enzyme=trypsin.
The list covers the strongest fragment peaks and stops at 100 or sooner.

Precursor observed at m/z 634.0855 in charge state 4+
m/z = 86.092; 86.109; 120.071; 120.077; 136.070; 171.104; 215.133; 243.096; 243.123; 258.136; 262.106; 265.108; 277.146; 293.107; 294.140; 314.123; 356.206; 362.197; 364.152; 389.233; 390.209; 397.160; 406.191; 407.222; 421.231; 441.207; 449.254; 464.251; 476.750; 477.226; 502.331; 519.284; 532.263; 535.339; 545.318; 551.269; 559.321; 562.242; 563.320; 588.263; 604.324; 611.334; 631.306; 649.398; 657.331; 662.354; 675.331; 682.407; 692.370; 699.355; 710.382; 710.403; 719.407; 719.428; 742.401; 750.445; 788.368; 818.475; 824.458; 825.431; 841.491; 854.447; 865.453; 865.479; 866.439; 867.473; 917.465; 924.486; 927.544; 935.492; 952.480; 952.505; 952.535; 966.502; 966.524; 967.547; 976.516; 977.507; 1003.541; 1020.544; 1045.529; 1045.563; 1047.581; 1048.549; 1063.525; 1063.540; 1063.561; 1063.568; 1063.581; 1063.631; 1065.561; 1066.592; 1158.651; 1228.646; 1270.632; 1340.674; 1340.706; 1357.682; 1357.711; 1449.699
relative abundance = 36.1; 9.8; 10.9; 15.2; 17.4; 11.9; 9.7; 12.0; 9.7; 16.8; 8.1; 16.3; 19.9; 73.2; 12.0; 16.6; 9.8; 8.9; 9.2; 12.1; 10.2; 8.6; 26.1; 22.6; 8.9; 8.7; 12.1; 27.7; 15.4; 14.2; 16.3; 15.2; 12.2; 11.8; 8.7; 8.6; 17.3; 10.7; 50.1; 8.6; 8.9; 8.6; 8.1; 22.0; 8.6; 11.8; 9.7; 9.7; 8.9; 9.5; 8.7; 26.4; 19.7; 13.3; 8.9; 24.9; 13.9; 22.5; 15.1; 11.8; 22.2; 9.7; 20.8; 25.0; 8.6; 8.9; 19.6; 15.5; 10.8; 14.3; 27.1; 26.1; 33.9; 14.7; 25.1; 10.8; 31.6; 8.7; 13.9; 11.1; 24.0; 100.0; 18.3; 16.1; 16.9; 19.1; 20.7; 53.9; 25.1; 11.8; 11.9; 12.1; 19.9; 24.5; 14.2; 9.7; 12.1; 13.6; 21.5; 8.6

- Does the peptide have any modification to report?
  No, nothing to report.

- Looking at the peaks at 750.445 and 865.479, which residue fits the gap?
  It works out to 115.034, which fits aspartate (D) (residue mass 115.027).

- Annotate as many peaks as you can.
  389.233 y3 | 502.331 y4 | 649.398 y5 | 750.445 y6 | 865.479 y7 | 966.524 y8 | 1063.568 y9 | 464.251 b5 | 563.320 b6 | 710.403 b7 | 824.458 b8 | 952.505 b9 | 476.750 b9 2+ | 1065.561 b10 | 1228.646 b11 | 1357.682 b12 | 258.136 y2-H2O | 1045.563 y9-H2O | 1158.651 y10-H2O | 977.507 y16-NH3 2+ | 545.318 b6-H2O | 692.370 b7-H2O | 935.492 b9-NH3 | 1047.581 b10-H2O | 1048.549 b10-NH3 | 1340.674 b12-NH3 | 535.339 a6 | 682.407 a7 | 364.152 internal DTF | 519.284 internal IYEI | 675.331 internal PTDTFL

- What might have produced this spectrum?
  VGHLGVFNQIYEIPTDTFLLEK 0.99

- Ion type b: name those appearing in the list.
  b5, b6, b7, b8, b9, b10, b11 and b12.

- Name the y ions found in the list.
  y3, y4, y5, y6, y7, y8 and y9.

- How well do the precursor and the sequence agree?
  The deviation from the calculated m/z of 634.0889 is -5.3 ppm.

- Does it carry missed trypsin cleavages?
  Zero.